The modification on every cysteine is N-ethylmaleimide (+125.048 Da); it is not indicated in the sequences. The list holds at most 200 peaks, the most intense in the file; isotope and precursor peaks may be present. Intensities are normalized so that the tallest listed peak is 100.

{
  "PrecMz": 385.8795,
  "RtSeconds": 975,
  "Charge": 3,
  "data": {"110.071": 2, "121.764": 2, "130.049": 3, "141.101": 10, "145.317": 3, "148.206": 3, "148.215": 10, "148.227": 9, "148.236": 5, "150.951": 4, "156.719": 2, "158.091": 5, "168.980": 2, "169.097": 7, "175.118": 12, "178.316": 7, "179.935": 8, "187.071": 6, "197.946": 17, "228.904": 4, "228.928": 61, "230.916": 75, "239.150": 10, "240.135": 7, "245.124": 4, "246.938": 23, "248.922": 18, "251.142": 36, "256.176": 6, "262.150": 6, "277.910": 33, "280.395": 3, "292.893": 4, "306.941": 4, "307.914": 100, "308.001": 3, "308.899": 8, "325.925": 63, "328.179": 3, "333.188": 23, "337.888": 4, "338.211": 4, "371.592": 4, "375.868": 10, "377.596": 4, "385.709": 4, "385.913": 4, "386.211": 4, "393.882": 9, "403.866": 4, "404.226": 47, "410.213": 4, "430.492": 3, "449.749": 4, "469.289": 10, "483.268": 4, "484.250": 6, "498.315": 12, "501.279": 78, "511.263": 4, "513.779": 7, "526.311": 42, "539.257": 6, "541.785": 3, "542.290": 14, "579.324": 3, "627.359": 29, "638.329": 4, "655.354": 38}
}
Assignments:
175.118  y1 +R
262.150  y2 +S
333.188  y3 +A
404.226  y4 +A
501.279  y5 +P
251.142  y5(2+)
256.176  b2 +VR
469.289  b4 +VN
526.311  b5 +G
655.354  b6 +E
328.179  b6(2+)
158.091  y1-NH3
245.124  y2-NH3
386.211  y4-H2O
483.268  y5-H2O
484.250  y5-NH3
239.150  b2-NH3
638.329  b6-NH3
498.315  a5
627.359  a6
240.135  int(PAA)
Suggested sequence: VRVNGEPAASR
Posterior probability: 0.99
Modified residues: none
Calculated monoisotopic mass: 1154.6156 Da
Mass error: +0.9 ppm
Explained intensity: 39%
Observed mass: 1154.617 Da
Residues whose order the peaks leave open: V1-R2, V3-N4

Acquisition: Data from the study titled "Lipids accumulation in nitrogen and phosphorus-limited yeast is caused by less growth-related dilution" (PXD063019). Organisms in this study: Yarrowia lipolytica and Rhodotorula toruloides. Recorded for this sample: strain: IFO0880; material: cells; method: label-free data-dependent acquisition, Orbitrap Fusion Lumos. Proteolytic enzyme: trypsin. The data were collected using HCD fragmentation.